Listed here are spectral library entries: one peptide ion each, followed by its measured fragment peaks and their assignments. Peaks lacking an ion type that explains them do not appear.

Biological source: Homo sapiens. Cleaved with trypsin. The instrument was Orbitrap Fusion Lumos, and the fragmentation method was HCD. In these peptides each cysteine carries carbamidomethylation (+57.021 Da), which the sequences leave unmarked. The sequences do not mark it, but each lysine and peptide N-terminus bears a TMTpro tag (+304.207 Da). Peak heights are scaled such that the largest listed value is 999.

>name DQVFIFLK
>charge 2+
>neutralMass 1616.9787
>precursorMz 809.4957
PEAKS
305.2143,353 cleaved tag
420.2415,808 b(1)
451.3202,999 y(1)
548.3003,404 b(2)
564.4047,393 y(2)
647.3689,658 b(3)
711.4731,589 y(3)
794.4376,655 b(4)
907.5215,532 b(5)
Reliability: 99%

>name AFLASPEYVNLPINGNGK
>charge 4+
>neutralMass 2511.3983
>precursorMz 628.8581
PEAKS
136.0757,315 imm Y
199.1075,138 PE-CO internal
227.1023,363 PE internal
305.2143,129 cleaved tag
314.1345,82 SPE internal
325.1869,185 NLP internal
376.2516,291 b(1)
377.1817,151 YVN internal
390.1656,288 PEY internal
451.3201,235 y(1)
489.2342,100 PEYV internal
493.7844,143 y(7)-NH3 2+
502.2953,185 y(7) 2+
508.3416,631 y(2)
523.3204,814 b(2)
603.2769,193 PEYVN internal
622.3846,182 y(3)
636.4044,999 b(3)
662.3798,110 y(4)-NH3
679.4059,317 y(4)
707.4413,791 b(4)
716.3607,291 PEYVNL internal
766.4785,101 a(5)
776.4213,198 y(5)-NH3
776.4636,208 b(5)-H2O
793.4492,346 y(5)
794.4720,807 b(5)
986.5600,176 y(7)-NH3
1003.5847,310 y(7)
1020.5681,328 b(7)
Reliability: 99%